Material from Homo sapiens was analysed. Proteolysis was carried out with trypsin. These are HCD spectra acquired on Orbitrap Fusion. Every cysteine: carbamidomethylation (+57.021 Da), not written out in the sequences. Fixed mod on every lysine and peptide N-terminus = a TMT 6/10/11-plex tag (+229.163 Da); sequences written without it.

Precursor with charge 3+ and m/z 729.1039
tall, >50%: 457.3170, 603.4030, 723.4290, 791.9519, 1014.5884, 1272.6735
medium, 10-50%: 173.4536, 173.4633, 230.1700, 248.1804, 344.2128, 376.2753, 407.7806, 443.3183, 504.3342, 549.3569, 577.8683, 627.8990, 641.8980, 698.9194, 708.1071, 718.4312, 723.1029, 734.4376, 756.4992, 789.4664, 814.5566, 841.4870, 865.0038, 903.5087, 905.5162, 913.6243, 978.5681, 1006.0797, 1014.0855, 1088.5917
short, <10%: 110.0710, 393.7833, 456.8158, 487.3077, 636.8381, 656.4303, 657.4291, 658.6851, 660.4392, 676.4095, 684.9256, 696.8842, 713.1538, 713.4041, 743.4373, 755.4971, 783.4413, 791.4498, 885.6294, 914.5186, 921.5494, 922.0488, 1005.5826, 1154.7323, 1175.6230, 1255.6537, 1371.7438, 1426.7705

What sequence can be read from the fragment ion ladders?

For the precursor at m/z 729.1039 in charge state 3+, the neutral mass is 2184.290 Da.

The y series is read from the C-terminus and starts from water plus a proton (19.018):
y1 376.2753: +357.2575 = K(+229.16)
y2 504.3342: +128.0589 = Q
y3 603.4030: +99.0688 = V
y4 718.4312: +115.0282 = D
y5 789.4664: +71.0352 = A
y6 903.5087: +114.0423 = N
y8 1088.5917: +185.0830 = perhaps A + N, or G + Q (order unknown)
y9 1175.6230: +87.0313 = S
y10 1272.6735: +97.0505 = P
y11 1371.7438: +99.0703 = V
Last y ion to whole peptide (MH+): 813.55 = a gap (residues unknown)

b series, reading in from the N-terminus, initial value a proton (1.007):
b1 344.2128: +343.2055 = N with the terminal +229.16
b3 814.5566: +470.3438 = perhaps K(+229.16) + L/I (order unknown)
b4 913.6243: +99.0677 = V
b? 1154.7323: +241.1080 = a gap (residues unknown)

Across the two ladders, b 1154.7323 to the complement of y 1088.5917: 57.02 = G
Across the two ladders, b 1154.7323 to the complement of y 903.5087: 128.06 = Q

Putting the steps together: N<gap 470.3438>VPSGQNADVQK. This is not a full sequence.

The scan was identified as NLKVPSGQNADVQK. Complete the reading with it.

- LK[TMT6plex]: calculated 470.342, observed 470.3438
Whole peptide: calculated 2184.284 Da, measured 2184.290.

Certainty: 99%
Peak identities: [(230.17, "intact tag"), (344.21, "b1"), (376.28, "y1"), (407.78, "b3 2+"), (457.32, "b4 2+"), (487.31, "y2-NH3"), (504.33, "y2"), (549.36, "b6 2+"), (577.87, "b7 2+"), (603.40, "y3"), (636.84, "y10 2+"), (641.90, "b8 2+"), (698.92, "b9 2+"), (718.43, "y4"), (723.10, "prec-H2O 3+"), (723.43, "prec-NH3 3+"), (734.44, "b10 2+"), (783.44, "b11-NH3 2+"), (789.47, "y5"), (791.95, "b11 2+"), (814.56, "b3"), (841.49, "b12 2+"), (865.00, "y12 2+"), (885.63, "a4"), (903.51, "y6"), (905.52, "b13 2+"), (913.62, "b4"), (921.55, "y13 2+"), (922.05, "y13 2+ iso1"), (1088.59, "y8"), (1154.73, "b7"), (1175.62, "y9"), (1255.65, "y10-NH3"), (1272.67, "y10"), (1371.74, "y11")]